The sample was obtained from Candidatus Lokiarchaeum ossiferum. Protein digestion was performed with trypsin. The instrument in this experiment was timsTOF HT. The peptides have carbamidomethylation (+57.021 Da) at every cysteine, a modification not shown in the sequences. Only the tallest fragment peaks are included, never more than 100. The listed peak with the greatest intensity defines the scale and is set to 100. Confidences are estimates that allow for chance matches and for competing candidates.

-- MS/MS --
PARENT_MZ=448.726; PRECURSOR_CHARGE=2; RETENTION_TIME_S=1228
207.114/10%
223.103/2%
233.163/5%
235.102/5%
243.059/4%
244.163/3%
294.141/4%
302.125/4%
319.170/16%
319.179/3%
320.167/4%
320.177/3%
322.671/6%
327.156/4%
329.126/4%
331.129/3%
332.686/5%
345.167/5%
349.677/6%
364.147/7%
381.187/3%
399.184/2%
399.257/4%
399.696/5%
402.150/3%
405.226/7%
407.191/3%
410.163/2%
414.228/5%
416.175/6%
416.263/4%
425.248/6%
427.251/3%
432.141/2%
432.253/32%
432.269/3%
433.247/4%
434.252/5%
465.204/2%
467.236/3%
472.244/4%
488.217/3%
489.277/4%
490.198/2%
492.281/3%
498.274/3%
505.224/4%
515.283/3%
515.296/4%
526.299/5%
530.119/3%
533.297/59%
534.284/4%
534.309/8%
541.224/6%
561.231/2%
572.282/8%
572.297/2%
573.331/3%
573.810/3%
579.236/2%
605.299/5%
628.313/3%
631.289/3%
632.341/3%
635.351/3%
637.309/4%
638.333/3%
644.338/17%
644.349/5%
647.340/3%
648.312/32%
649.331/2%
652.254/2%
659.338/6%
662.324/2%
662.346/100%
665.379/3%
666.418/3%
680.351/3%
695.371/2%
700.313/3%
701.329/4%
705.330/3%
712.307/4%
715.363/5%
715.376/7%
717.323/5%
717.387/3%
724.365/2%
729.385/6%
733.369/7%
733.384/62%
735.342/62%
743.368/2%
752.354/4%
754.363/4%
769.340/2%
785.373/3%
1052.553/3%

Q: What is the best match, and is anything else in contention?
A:
* YAETLSGR (firm)

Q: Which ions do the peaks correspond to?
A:
662.35,y6
733.38,y7
533.30,y5
432.25,y4
644.34,y6-H2O
319.17,y3
207.11,a2
364.15,b3
715.38,y7-H2O
322.67,y6-H2O(2+)
235.10,b2
515.30,y5-H2O
465.20,b4